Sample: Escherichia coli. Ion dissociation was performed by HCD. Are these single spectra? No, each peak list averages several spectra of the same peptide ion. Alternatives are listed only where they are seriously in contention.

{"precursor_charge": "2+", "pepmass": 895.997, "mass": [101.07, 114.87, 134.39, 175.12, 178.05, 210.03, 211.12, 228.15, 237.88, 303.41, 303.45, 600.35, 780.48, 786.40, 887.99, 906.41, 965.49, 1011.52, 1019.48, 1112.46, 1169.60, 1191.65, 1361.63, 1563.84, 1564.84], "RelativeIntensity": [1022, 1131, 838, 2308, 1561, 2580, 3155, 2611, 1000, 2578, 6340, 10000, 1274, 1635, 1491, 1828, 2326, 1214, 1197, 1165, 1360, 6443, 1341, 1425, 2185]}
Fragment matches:
* 175.12 = y1 +R
* 600.35 = y6
* 786.40 = y8 +AD
* 1011.52 = y10 +PQ
* 1169.60 = y12 +AS
* 1563.84 = y16
* 228.15 = b2 +AR
* 780.48 = b8
* 1191.65 = b12
* 211.12 = b2-17
* 101.07 = imm Q
* 1564.84 = y16 M+1
Potential peptides:
* ARPILAASPQADAGPSLR (high)
PTMs: none
Formula: C77H131N25O24
Calculated mass: 1789.9799 Da
Bonds covered: 6 of 17
Stretches of unproven order: A1-R2, P3-A6, A7-S8, P9-Q10, A11-D12, A13-L17